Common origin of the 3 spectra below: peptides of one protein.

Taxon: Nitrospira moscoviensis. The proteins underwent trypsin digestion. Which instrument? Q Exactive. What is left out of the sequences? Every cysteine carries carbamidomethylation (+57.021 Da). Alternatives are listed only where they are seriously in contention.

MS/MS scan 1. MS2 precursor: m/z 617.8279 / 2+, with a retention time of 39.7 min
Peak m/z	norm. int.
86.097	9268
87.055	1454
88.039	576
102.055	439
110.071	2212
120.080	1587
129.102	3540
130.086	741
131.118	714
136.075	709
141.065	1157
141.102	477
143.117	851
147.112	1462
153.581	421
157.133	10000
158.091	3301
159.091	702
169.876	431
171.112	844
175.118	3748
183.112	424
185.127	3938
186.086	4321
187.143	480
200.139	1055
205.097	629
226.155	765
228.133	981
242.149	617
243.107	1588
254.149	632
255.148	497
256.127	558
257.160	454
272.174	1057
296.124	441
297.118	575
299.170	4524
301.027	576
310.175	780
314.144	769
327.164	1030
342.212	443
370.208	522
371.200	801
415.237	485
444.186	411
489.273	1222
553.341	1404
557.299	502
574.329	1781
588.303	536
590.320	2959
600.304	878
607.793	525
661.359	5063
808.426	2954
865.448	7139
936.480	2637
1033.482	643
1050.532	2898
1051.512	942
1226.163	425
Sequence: AINAGFATTNVR (99%)
Annotation:
mz,ion
86.097,imm. L/I
87.055,imm. N
120.080,imm. F
157.133,a2
158.091,y1-NH3
175.118,y1
185.127,b2
186.086,internal-NA
200.139,internal-IN-CO
205.097,internal-GF
228.133,internal-IN
243.107,internal-NAG
257.160,y2-NH3
299.170,b3
342.212,a4
370.208,b4
371.200,y3-NH3
489.273,y4
590.320,y5
661.359,y6
808.426,y7
865.448,y8
936.480,y9
1050.532,y10

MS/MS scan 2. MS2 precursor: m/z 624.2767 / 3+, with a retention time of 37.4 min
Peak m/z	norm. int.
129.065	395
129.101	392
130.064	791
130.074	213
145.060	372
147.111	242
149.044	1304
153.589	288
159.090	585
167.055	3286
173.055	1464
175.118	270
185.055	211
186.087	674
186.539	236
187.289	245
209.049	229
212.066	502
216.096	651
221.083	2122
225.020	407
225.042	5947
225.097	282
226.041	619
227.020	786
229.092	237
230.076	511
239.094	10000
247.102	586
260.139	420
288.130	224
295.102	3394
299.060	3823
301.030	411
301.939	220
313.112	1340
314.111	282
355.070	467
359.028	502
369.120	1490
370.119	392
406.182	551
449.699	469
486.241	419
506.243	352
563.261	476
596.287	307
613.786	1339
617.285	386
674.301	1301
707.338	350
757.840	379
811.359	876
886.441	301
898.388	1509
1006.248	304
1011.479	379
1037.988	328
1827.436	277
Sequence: DGGQTWTNLSHGMSHSR (99%)
Annotation:
mz,ion
145.060,a2
159.090,imm. W
173.055,b2
175.118,y1
212.066,b3-H2O
230.076,b3
406.182,y7++
449.699,y8++
486.241,y4
506.243,y9++
563.261,y10++
613.786,y11++
617.285,y5
674.301,y6
811.359,y7
898.388,y8
1011.479,y9

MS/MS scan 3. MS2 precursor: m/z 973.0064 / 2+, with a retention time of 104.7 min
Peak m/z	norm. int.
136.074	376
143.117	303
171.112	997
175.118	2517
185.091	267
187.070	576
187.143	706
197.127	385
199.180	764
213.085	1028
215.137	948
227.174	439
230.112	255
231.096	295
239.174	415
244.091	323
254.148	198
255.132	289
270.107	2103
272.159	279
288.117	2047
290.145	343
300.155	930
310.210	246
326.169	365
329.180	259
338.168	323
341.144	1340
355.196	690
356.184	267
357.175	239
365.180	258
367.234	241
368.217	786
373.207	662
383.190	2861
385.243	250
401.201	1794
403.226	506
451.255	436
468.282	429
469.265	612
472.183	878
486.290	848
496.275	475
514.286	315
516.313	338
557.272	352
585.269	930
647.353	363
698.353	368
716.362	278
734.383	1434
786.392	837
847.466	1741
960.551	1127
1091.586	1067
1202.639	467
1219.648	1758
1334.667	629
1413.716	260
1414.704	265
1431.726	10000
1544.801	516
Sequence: IGETLPDQMIISMILDR (99%)
Annotation:
mz,ion
143.117,a2
171.112,b2
175.118,y1
185.091,internal-PD-CO
187.070,internal-GE
187.143,internal-TL-CO
197.127,internal-TL-H2O
199.180,internal-II-CO
213.085,internal-PD
215.137,internal-TL
227.174,internal-II
231.096,internal-ET
244.091,internal-DQ
270.107,internal-GET-H2O
272.159,a3
288.117,internal-GET
290.145,y2
300.155,b3
326.169,internal-LPD
341.144,internal-PDQ
373.207,a4
383.190,b4-H2O
401.201,b4
403.226,y3
472.183,internal-PDQM
486.290,a5
496.275,b5-H2O
514.286,b5
516.313,y4
585.269,internal-PDQMI
647.353,y5
698.353,internal-PDQMII
716.362,y12++
734.383,y6
847.466,y7
960.551,y8
1091.586,y9
1219.648,y10
1334.667,y11
1413.716,y12-H2O
1414.704,y12-NH3
1431.726,y12
1544.801,y13

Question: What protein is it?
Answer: Sortilin N-terminal domain-containing protein (NITMOv2_0612, A0A0K2G7W5).

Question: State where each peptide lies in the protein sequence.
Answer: DGGQTWTNLSHGMSHSR (49-65), IGETLPDQMIISMILDR (244-260), AINAGFATTNVR (286-297).

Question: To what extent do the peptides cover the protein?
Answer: The covered part amounts to 46 of 338 residues (14%).